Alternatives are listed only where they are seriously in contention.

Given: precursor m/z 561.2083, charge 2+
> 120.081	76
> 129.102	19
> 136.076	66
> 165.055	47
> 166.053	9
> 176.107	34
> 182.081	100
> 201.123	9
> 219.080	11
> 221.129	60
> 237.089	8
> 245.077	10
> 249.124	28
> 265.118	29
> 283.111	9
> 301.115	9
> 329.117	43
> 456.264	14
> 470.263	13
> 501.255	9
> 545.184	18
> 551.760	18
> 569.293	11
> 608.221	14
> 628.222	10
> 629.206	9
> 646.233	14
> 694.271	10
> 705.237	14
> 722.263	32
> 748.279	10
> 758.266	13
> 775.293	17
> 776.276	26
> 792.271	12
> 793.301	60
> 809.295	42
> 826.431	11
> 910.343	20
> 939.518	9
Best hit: FTDEDNAM[Oxidation]Y
Confidence in the match: secure, 99%
Error: +0.1 ppm | Bond coverage: 6 of 8 | Protein match: Serum paraoxonase/arylesterase 1 (PON1, P27169) | Neutral mass: 1120.402 Da | Stretches of unproven order: F1-T2, E4-D5
Ions assigned: 120.081: immonium F; 136.076: immonium Y; 182.081: y1; 219.080: internal AM[Oxidation]; 221.129: a2; 245.077: internal DE; 249.124: b2; 265.118: y2-CH4SO; 301.115: internal DNA; 329.117: y2; 608.221: b5; 694.271: a6; 705.237: b6-NH3; 722.263: b6; 758.266: y6; 775.293: b7-H2O; 776.276: b7-NH3; 793.301: b7; 809.295: y7-CH4SO; 910.343: y8-CH4SO

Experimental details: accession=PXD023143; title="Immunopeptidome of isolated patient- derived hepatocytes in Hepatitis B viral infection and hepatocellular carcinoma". Source organism: Homo sapiens. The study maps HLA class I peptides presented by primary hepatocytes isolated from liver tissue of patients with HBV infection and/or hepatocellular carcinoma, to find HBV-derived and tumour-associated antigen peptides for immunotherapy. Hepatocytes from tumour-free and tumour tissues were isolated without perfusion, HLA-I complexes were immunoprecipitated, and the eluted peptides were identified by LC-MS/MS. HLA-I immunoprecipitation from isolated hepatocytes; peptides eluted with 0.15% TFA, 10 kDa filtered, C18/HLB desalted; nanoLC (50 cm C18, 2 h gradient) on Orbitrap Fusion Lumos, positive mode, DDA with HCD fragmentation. Digestion enzyme: none used. Which instrument and fragmentation? Orbitrap Fusion Lumos and HCD.